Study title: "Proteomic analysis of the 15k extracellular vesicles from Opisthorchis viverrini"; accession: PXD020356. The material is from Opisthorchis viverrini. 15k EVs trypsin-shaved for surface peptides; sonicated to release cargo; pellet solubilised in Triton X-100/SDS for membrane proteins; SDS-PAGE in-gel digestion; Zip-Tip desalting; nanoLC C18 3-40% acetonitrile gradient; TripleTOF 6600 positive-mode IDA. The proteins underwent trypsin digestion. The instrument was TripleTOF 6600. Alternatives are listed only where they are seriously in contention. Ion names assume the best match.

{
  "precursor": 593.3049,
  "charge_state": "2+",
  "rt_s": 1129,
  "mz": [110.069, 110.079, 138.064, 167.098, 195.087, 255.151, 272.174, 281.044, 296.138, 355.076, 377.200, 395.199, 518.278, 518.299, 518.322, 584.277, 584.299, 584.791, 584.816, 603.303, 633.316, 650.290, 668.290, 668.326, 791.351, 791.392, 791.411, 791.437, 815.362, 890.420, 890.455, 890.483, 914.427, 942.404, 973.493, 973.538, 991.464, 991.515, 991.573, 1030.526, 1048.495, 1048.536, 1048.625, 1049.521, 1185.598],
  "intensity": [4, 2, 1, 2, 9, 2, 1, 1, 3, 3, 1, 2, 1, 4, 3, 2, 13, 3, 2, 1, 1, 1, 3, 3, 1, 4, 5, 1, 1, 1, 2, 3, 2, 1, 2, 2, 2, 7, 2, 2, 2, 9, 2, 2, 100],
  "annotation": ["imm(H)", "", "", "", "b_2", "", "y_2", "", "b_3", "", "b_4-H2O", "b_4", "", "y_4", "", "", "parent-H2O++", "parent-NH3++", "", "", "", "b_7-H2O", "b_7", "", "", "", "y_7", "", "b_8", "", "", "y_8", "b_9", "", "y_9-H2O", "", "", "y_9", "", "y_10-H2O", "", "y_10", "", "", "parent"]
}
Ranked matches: {"HGTVSADFVPR": 0.99}
Modified residues: none | Molecular formula: C52H80N16O16 | Calculated mass: 1184.5938 Da | Backbone bonds with an ion: 7 of 10 | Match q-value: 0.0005 | Species: Opisthorchis viverrini | Neutral mass: 1184.595 Da